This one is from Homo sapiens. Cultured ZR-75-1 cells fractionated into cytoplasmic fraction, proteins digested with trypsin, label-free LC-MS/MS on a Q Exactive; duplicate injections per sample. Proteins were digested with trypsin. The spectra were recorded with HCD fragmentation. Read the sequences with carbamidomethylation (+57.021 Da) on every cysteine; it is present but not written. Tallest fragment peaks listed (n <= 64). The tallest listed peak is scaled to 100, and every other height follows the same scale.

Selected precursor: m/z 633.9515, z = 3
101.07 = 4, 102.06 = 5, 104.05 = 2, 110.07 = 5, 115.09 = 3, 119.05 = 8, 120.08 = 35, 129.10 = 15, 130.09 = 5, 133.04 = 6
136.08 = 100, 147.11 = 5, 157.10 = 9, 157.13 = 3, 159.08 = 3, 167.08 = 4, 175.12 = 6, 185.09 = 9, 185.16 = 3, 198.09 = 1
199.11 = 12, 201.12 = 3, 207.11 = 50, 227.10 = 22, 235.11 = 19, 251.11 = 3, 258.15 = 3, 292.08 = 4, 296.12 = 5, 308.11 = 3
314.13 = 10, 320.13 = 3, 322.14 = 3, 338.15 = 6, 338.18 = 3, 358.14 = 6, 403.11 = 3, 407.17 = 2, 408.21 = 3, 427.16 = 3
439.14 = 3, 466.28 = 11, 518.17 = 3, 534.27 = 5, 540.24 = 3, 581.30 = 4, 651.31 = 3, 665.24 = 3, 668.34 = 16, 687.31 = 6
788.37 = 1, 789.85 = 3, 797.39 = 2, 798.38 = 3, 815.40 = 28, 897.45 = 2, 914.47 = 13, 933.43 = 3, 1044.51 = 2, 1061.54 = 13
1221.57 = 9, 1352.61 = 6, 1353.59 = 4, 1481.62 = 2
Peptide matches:
1. YASPEMCFVFSDRYK (confidence 99%)
PTMs: only the fixed ones | Calculated mass: 1898.8331 Da | Protein match: Adenylosuccinate lyase (ADSL, P30566) | Location: 21-35 | Taxon: Homo sapiens | Observed mass: 1898.833 Da | Order not shown by the fragments: Y1-A2, P4-E5, R13-Y14
Fragment ions:
| m/z | ion |
|---|---|
| 147.11 | y1 |
| 466.28 | y3 |
| 581.30 | y4 |
| 668.34 | y5 |
| 815.40 | y6 |
| 408.21 | y6^2 |
| 914.47 | y7 |
| 1061.54 | y8 |
| 1221.57 | y9 |
| 1352.61 | y10 |
| 789.85 | y12^2 |
| 235.11 | b2 |
| 322.14 | b3 |
| 129.10 | y1-H2O |
| 130.09 | y1-NH3 |
| 651.31 | y5-NH3 |
| 797.39 | y6-H2O |
| 798.38 | y6-NH3 |
| 897.45 | y7-NH3 |
| 1044.51 | y8-NH3 |
| 207.11 | a2 |
| 157.10 | int SP-CO |
| 159.08 | int AS |
| 167.08 | int SP-H2O |
| 185.09 | int SP |
| 199.11 | int PE-CO |
| 227.10 | int PE |
| 292.08 | int MC |
| 296.12 | int SPE-H2O |
| 308.11 | int CF |
| 314.13 | int SPE |
| 358.14 | int PEM |
| 407.17 | int CFV |
| 439.14 | int MCF |
| 518.17 | int PEMC |
| 665.24 | int PEMCF |
| 102.06 | immonium E |
| 104.05 | immonium M |
| 120.08 | immonium F |
| 133.04 | immonium C(cam) |
| 136.08 | immonium Y |